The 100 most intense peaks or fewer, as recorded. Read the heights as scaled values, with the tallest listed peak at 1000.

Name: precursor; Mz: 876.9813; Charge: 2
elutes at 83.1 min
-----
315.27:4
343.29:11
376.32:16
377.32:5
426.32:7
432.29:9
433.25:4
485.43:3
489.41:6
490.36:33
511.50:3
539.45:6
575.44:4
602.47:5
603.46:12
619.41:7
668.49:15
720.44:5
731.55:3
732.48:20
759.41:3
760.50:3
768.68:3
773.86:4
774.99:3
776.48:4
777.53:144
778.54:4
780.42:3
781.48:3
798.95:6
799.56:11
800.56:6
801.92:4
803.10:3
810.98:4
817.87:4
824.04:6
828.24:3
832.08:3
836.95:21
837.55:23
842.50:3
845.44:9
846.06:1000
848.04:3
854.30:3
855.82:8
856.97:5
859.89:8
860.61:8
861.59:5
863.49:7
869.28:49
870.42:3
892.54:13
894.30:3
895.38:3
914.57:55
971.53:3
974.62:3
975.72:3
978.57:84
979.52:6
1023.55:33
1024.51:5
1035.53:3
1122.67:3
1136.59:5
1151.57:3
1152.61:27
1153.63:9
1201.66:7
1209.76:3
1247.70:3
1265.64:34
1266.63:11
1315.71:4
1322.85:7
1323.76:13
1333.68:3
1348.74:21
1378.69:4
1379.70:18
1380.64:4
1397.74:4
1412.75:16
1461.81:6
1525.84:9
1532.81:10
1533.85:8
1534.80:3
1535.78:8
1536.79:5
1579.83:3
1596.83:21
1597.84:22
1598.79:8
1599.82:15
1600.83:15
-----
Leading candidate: [TMT6plex]-SDNSFNQELLK[TMT6plex] (weak)
Peak identities: no assignments

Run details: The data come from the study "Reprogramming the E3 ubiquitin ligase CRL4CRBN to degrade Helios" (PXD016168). Species of origin: Homo sapiens. Sample details: run type: fraction series; strain: Jurkat; material: cells; health: T-cell acute lymphoblastic leukemia cell line; time: 4 hours; tmt channels: vehicle (DMSO) x3, ALV1 1 µM, ALV2 1 µM; fraction: 11. Cleaved with trypsin. Fragment spectra were generated by CID and measured on Orbitrap Fusion Lumos. The fragment scans are low resolution (about ±0.5 m/z).